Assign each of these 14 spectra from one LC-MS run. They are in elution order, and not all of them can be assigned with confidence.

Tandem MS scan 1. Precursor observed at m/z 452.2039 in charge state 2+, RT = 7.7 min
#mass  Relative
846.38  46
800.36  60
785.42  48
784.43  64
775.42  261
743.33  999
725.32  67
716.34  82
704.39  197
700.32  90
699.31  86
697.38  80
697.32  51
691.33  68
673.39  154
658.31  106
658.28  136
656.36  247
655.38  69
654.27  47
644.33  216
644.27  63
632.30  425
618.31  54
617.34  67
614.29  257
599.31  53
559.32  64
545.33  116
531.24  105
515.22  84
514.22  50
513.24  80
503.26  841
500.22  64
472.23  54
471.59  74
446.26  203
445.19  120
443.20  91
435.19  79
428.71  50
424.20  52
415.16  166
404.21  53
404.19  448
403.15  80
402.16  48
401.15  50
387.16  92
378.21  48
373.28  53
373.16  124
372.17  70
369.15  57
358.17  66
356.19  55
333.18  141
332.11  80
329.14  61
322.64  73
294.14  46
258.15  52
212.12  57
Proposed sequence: GMT[Dehydrated]EVNDR, good
Chemical formula: C35H58N12O14S | Monoisotopic mass: 902.3916 Da | Error: +1.8 ppm
Matched peaks: 503.26 [y_4]; 404.19 [y_3]; 632.30 [y_5]; 614.29 [y_5-H2O]; 387.16 [y_3-NH3]; 443.20 [parent-H2O++]; 358.17 [y_6++]; 500.22 [b_5]; 329.14 [internal VND]; 697.32 [y_6-H2O]; 401.15 [b_4]; 846.38 [y_7]

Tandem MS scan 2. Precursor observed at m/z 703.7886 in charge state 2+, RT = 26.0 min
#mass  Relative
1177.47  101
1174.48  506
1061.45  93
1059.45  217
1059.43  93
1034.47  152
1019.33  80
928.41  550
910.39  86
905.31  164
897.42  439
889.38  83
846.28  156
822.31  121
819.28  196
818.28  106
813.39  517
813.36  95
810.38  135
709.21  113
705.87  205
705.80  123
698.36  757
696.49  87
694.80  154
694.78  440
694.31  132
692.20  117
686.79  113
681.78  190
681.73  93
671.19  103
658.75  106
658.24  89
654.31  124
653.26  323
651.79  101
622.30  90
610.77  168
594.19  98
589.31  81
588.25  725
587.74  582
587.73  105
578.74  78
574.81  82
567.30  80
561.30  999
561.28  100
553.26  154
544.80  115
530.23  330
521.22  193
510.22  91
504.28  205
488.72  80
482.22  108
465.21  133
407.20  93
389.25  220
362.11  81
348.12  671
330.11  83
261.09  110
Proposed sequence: TMDMDDHGDLSR[Methyl], tentative or TMDMDDHGD[Methyl]LSR, speculative
The site of the modification is ambiguous.
Matched peaks (top candidate): 561.30 [y_5]; 698.36 [y_6]; 588.25 [y_10++ M+1]; 348.12 [b_3]; 587.74 [y_10++]; 928.41 [y_8]; 813.39 [y_7]; 1174.48 [y_10]; 694.78 [parent-H2O++]; 530.23 [y_9++]; 653.26 [y_11++]; 389.25 [y_3]; 1059.45 [y_9]; 504.28 [y_4]; 521.22 [y_9-H2O++]; 846.28 [b_7]; 709.21 [b_6]; 818.28 [a_7]; 594.19 [b_5]; 330.11 [b_3-H2O]; 578.74 [y_10-H2O++]

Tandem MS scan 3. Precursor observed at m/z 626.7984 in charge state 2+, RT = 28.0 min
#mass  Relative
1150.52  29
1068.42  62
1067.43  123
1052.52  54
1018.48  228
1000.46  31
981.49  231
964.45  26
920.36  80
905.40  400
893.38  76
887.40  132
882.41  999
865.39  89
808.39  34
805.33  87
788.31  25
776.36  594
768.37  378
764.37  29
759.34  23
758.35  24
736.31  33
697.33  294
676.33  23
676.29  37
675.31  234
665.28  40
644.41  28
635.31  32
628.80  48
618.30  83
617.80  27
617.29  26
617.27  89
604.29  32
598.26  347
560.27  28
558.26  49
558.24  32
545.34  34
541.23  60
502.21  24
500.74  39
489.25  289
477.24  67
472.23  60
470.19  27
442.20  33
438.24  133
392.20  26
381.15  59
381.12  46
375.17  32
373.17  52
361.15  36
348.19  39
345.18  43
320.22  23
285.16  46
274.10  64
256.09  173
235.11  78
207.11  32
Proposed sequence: unassigned

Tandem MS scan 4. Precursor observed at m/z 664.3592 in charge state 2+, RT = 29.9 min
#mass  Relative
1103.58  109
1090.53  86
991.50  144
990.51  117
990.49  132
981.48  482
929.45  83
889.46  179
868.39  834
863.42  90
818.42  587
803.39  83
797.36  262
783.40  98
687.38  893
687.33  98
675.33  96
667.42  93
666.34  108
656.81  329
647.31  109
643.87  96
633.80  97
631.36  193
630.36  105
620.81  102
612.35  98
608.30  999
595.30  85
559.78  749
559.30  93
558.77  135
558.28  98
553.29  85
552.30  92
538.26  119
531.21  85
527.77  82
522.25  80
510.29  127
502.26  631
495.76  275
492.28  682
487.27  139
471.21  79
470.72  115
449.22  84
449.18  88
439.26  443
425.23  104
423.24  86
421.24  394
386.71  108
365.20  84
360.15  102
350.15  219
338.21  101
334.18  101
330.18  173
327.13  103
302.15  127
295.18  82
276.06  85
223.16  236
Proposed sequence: [Glu->pyro-Glu]-ELLTAMGKPTER, fair
Matched peaks: 687.38 [y_6]; 492.28 [b_5-H2O]; 502.26 [y_4]; 818.42 [y_7]; 439.26 [b_4]; 421.24 [b_4-H2O]; 495.76 [y_9++]; 889.46 [y_8]; 510.29 [b_5]; 990.51 [y_9]; 1103.58 [y_10]; 630.36 [y_5]; 338.21 [b_3]; 612.35 [y_5-H2O]; 552.30 [y_10++]

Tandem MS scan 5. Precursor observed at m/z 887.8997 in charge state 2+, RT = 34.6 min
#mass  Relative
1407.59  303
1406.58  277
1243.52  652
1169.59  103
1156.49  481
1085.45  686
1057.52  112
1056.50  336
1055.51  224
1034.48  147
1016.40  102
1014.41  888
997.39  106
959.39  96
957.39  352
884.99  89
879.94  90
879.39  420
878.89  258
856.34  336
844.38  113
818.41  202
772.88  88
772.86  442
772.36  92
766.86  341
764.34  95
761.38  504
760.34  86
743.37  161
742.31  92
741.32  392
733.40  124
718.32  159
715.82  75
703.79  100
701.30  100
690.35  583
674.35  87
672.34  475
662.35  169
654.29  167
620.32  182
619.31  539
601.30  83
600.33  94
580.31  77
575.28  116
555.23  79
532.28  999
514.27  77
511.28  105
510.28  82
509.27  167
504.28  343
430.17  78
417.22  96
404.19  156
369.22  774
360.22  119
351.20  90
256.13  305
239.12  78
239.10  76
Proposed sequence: SPALYSAAGTN[Deamidated]SSYNDR, firm
Chemical formula: C74H111N21O30 | Monoisotopic mass: 1773.7806 Da | Error: +2.4 ppm
Matched peaks: 532.28 [b_5]; 1014.41 [y_9]; 369.22 [b_4]; 1085.45 [y_10]; 1243.52 [y_12]; 690.35 [b_7]; 619.31 [b_6]; 761.38 [b_8]; 1156.49 [y_11]; 672.34 [b_7-H2O]; 879.39 [parent-NH3++]; 741.32 [y_6]; 957.39 [y_8]; 504.28 [a_5]; 856.34 [y_7]; 256.13 [b_3]; 1407.59 [y_13 M+1]; 1406.58 [y_13]; 878.89 [parent-H2O++]; 818.41 [b_9]; 662.35 [a_7]; 654.29 [y_5]; 743.37 [b_8-H2O]; 404.19 [y_3]; 1034.48 [b_11]; 844.38 [y_16++]; 997.39 [y_9-NH3]; 703.79 [y_13++]; 351.20 [b_4-H2O]; 760.34 [y_14++]; 601.30 [b_6-H2O]; 514.27 [b_5-H2O]

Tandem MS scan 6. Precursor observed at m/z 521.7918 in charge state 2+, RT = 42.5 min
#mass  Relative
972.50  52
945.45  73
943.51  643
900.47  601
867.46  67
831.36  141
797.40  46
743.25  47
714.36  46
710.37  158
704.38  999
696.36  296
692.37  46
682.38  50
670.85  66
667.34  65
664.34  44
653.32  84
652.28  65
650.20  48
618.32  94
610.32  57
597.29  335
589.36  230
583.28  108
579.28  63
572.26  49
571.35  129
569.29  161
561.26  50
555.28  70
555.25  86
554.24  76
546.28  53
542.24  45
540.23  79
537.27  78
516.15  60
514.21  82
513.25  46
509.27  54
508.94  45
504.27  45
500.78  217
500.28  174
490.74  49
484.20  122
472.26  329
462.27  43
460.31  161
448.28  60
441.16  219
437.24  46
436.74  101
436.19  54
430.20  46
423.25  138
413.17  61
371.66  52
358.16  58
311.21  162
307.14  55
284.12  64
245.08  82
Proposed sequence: VAS[Dehydrated]VDELISK, good
Chemical formula: C46H79N11O16 | Monoisotopic mass: 1041.5706 Da | Error: -1.5 ppm
Matched peaks: 704.38 [y_6]; 943.51 [y_9]; 472.26 [y_9++]; 696.36 [b_7]; 589.36 [y_5]; 460.31 [y_4]; 571.35 [y_5-H2O]; 583.28 [b_6]; 436.74 [y_8++]; 555.28 [a_6]; 284.12 [internal S[Dehydrated]VD]; 413.17 [internal S[Dehydrated]VDE]; 358.16 [internal DEL]

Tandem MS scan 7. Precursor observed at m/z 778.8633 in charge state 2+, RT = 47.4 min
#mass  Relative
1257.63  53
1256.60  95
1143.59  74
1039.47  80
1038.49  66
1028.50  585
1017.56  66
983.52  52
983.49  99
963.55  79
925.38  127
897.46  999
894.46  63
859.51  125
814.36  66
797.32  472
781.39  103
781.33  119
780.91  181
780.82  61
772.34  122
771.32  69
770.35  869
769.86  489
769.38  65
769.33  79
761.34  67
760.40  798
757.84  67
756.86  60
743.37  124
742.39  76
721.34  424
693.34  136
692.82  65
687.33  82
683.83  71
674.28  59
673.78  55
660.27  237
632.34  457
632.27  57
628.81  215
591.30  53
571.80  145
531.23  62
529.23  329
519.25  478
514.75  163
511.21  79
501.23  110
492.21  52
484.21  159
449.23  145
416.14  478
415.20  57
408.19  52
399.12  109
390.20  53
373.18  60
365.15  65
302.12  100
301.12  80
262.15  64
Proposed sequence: N[Deamidated]GQDIMHQIEQSR, firm
Chemical formula: C62H101N21O24S | Monoisotopic mass: 1555.7049 Da | Error: +4.6 ppm | Protein: enoyl-CoA hydratase (XAT740_LOCUS15572, A0A814K5Z9) | Residues: 135-147
Matched peaks: 897.46 [y_7]; 770.35 [parent-NH3++]; 760.40 [y_6]; 1028.50 [y_8]; 769.86 [parent-H2O++]; 519.25 [y_4]; 416.14 [b_4]; 797.32 [b_7]; 632.34 [y_5]; 721.34 [y_12++]; 529.23 [b_5]; 660.27 [b_6]; 628.81 [y_10++]; 514.75 [y_8++]; 449.23 [y_7++]; 925.38 [b_8]; 743.37 [y_6-NH3]; 501.23 [a_5]; 399.12 [b_4-NH3]; 1256.60 [y_10]; 301.12 [b_3]; 511.21 [b_5-H2O]; 769.33 [a_7]; 742.39 [y_6-H2O]; 683.83 [y_11-H2O++]; 262.15 [y_2]; 373.18 [y_3-NH3]; 632.27 [a_6]; 390.20 [y_3]

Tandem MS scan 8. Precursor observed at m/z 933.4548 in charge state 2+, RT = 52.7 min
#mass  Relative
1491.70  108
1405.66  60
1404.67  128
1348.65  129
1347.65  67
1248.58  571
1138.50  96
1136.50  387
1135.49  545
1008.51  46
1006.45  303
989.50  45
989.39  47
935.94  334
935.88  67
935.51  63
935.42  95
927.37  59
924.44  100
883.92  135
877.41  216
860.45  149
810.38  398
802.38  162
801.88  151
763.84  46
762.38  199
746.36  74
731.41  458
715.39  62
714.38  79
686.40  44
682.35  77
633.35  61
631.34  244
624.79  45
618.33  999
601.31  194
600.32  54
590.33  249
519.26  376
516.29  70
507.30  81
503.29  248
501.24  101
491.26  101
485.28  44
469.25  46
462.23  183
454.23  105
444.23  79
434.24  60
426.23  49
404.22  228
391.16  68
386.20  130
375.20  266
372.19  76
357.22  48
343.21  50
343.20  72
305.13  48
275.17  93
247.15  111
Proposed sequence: no confident match

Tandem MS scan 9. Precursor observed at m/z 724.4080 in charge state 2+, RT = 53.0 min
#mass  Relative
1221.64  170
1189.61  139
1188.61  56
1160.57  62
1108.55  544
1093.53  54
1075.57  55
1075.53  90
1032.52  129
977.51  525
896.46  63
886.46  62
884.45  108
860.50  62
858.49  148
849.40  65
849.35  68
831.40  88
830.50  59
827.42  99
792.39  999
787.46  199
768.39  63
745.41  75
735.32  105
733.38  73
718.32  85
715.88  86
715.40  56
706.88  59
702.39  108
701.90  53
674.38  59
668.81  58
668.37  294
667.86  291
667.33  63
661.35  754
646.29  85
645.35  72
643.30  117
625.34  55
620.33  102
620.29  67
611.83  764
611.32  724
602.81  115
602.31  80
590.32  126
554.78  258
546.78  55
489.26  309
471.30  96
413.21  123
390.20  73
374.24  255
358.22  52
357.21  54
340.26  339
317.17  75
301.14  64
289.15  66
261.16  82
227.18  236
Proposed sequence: LLIMK[Carbamidomethyl]MATDNLK, fair
Matched peaks: 792.39 [y_7]; 611.83 [y_10++ M+1]; 661.35 [y_6]; 611.32 [y_10++]; 1108.55 [y_9]; 977.51 [y_8]; 340.26 [b_3]; 489.26 [y_4]; 668.37 [y_11++ M+1]; 667.86 [y_11++]; 554.78 [y_9++]; 374.24 [y_3]; 227.18 [b_2]; 787.46 [b_6]; 1221.64 [y_10]; 858.49 [b_7]; 590.32 [y_5]; 602.81 [y_10-NH3++]; 471.30 [b_4]; 715.88 [parent-NH3++]; 602.31 [y_10-H2O++]; 317.17 [internal MK[Carbamidomethyl]]; 830.50 [a_7]; 715.40 [parent-H2O++]; 1188.61 [b_10]; 357.21 [y_3-NH3]

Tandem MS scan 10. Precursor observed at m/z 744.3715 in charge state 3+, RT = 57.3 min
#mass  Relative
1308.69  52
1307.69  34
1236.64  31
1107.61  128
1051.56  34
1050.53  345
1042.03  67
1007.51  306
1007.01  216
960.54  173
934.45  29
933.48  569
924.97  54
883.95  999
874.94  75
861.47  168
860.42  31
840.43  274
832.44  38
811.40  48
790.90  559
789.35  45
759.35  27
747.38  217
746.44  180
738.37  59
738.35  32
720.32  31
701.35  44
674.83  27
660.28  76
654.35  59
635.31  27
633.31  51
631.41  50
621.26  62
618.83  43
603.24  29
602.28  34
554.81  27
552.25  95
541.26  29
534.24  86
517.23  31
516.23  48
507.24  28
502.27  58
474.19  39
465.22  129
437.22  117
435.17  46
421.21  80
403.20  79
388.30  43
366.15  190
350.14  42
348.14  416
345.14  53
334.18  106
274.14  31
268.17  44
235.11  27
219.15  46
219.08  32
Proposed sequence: MSFVSVSGEAEFIDDKT[Dehydrated]KMK, tentative or MSFVSVSGEAEFID[Dehydrated]DKTKMK, speculative or MSFVSVSGEAEFIDD[Dehydrated]KTKMK, speculative
The site of the modification is ambiguous.
Matched peaks (top candidate): 883.95 [y_16++]; 933.48 [y_17++]; 790.90 [y_14++]; 348.14 [b_3-H2O]; 1050.53 [y_19++]; 1007.51 [y_18++ M+1]; 840.43 [y_15++]; 747.38 [y_13++]; 1007.01 [y_18++]; 366.15 [b_3]; 960.54 [y_8]; 465.22 [b_4]; 1107.61 [y_9]; 437.22 [a_4]; 552.25 [b_5]; 534.24 [b_5-H2O]; 874.94 [y_16-H2O++]; 1042.03 [y_19-NH3++]; 738.37 [parent-H2O+++]; 654.35 [y_11++]; 924.97 [y_17-NH3++]; 1308.69 [y_11 M+1]; 633.31 [b_6-H2O]; 618.83 [y_10++]; 1307.69 [y_11]; 219.08 [b_2]; 738.35 [b_7]; 1236.64 [y_10]; 274.14 [internal SVS]; 235.11 [internal SF]

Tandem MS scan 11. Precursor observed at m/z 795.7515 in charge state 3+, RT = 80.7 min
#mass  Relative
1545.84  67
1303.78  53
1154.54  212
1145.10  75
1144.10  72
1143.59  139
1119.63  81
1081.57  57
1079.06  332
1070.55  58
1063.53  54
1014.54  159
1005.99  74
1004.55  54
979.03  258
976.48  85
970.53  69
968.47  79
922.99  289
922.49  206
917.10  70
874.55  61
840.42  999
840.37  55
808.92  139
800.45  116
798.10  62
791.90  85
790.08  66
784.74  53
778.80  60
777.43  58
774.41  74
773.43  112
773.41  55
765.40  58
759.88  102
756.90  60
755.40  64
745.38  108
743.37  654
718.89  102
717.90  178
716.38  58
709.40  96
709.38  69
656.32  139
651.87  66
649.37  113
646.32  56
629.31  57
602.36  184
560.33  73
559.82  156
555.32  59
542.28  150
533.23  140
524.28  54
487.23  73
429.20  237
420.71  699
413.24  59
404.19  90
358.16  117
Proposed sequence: IEEAINVVHLLADQPPVE[Methyl]NDR, speculative or IEEAINVVHLLADQPPVEND[Methyl]R, speculative
The site of the modification is ambiguous.
Matched peaks (top candidate): 840.42 [y_7]; 420.71 [y_7++]; 743.37 [y_6]; 1154.54 [y_10]; 559.82 [b_10++]; 808.92 [y_14++]; 404.19 [y_3]; 968.47 [y_8]; 709.38 [b_13++]; 1545.84 [b_14]; 651.87 [b_12++]; 790.08 [parent-NH3+++]; 413.24 [internal LLAD]; 646.32 [y_5]; 773.41 [b_14++]; 1063.53 [y_19-NH3++]

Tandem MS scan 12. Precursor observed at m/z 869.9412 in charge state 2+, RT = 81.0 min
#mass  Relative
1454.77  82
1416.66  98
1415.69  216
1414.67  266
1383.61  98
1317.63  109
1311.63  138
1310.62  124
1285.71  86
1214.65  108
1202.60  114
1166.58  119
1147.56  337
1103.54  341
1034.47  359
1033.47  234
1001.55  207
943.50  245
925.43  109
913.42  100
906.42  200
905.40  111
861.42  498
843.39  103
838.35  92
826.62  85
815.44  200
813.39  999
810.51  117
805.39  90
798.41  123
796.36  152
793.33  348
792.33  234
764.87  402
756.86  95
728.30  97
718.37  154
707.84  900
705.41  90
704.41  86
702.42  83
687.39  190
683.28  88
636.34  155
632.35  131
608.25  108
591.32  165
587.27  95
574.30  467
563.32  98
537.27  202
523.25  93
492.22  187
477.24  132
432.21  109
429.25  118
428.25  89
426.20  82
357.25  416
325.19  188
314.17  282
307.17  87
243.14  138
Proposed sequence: LPNPDVC[Carbamidomethyl]QQLGC[Carbamidomethyl]PLK, firm
Chemical formula: C74H123N21O23S2 | Monoisotopic mass: 1737.8542 Da | Error: +7.8 ppm
Matched peaks: 813.39 [y_14++]; 707.84 [y_12++]; 861.42 [parent-NH3++]; 574.30 [y_5]; 357.25 [y_3]; 764.87 [y_13++]; 1034.47 [b_9-H2O]; 1103.54 [y_9]; 1147.56 [b_10-H2O]; 1414.67 [y_12]; 943.50 [y_8]; 537.27 [b_5]; 906.42 [b_8-H2O]; 815.44 [y_7]; 687.39 [y_6]; 325.19 [b_3]; 636.34 [b_6]; 796.36 [b_7]; 798.41 [y_7-NH3]; 1202.60 [y_10]; 1317.63 [y_11]; 728.30 [internal PDVC[Carbamidomethyl]QQ]; 523.25 [internal PNPDV]; 683.28 [internal PNPDVC[Carbamidomethyl]]; 307.17 [b_3-H2O]; 426.20 [internal NPDV]

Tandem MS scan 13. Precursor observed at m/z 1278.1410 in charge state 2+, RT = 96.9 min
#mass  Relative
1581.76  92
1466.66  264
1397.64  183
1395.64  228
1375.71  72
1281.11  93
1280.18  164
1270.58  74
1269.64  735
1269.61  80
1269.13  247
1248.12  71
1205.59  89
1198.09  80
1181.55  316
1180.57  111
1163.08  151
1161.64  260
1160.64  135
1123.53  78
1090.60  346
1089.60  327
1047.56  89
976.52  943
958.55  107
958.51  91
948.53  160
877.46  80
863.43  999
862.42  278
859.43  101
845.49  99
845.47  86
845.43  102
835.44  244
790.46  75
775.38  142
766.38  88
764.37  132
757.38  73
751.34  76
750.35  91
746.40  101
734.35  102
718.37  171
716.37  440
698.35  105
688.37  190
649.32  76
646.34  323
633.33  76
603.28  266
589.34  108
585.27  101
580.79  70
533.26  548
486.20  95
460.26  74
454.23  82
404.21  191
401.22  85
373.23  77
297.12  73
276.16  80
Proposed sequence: no reliable match

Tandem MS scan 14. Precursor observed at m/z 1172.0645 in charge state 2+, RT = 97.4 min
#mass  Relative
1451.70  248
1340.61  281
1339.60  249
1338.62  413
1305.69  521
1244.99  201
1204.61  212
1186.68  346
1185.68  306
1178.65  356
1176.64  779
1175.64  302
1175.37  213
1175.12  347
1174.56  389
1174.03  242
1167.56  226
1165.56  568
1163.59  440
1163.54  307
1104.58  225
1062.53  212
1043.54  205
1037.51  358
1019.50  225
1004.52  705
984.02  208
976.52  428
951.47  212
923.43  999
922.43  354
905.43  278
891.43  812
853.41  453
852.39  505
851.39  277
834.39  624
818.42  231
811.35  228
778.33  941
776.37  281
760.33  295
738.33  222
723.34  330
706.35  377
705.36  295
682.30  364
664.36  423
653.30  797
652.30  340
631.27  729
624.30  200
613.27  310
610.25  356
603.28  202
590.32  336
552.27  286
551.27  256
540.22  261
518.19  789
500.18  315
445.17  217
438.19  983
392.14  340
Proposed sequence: DESWIFILGNTDTGELIC[Carbamidomethyl]MK at M+1, good
Chemical formula: C103H160N24O34S2 | Monoisotopic mass: 2341.0970 Da
Matched peaks: 438.19 [y_3]; 778.33 [b_6]; 891.43 [b_7]; 518.19 [b_4]; 631.27 [b_5]; 1004.52 [b_8]; 976.52 [a_8]; 664.36 [y_5]; 1338.62 [y_12]; 500.18 [b_4-H2O]; 613.27 [b_5-H2O]; 760.33 [b_6-H2O]; 552.27 [y_4 M+1]; 776.37 [y_6-NH3]; 551.27 [y_4]; 1451.70 [y_13]; 951.47 [y_8]; 603.28 [a_5]

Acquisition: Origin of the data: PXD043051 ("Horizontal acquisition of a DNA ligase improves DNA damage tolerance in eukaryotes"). Taxonomy: Adineta vaga. Conditions of this sample: material: whole animal soluble protein extract. Protease for the digest: trypsin. Measurements were performed with timsTOF Pro as the instrument.